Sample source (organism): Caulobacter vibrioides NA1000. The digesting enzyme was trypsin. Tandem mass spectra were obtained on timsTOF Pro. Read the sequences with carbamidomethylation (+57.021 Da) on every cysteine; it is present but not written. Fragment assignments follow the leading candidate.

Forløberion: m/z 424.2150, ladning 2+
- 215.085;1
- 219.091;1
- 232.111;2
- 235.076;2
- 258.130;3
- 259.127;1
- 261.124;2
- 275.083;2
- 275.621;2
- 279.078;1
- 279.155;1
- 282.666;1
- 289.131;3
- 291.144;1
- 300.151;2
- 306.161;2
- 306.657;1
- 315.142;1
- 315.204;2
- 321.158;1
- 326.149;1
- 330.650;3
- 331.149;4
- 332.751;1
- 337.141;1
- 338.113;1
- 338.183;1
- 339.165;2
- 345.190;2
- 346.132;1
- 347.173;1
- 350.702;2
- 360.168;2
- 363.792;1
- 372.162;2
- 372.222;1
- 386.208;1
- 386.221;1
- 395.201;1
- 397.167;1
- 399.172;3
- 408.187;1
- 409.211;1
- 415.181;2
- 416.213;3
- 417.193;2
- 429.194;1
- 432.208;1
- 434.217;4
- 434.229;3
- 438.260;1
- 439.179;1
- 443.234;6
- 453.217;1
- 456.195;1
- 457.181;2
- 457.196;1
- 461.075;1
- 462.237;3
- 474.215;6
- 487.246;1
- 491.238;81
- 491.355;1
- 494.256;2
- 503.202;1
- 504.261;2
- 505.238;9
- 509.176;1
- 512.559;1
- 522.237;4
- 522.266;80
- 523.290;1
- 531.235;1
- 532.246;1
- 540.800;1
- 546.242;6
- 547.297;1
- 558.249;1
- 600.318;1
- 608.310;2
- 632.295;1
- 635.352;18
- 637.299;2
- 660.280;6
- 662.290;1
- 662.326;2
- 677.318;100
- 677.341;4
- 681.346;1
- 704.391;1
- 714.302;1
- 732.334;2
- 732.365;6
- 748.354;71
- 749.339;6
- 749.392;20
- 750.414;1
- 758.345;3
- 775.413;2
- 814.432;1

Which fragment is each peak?
m/z 289.131: y2-NH3
m/z 306.161: y2
m/z 315.142: internal AWG
m/z 330.650: y5-NH3++
m/z 339.165: y5++
m/z 417.193: y3-NH3
m/z 434.217: y3
m/z 474.215: y4-NH3
m/z 491.238: y4
m/z 677.318: y5
m/z 748.354: y6

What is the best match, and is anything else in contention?
VAWGQMR (confidence 99%)

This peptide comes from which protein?
Multicopper oxidase PcoA (CCNA_01015, A0A0H3C598), residues 218 to 224.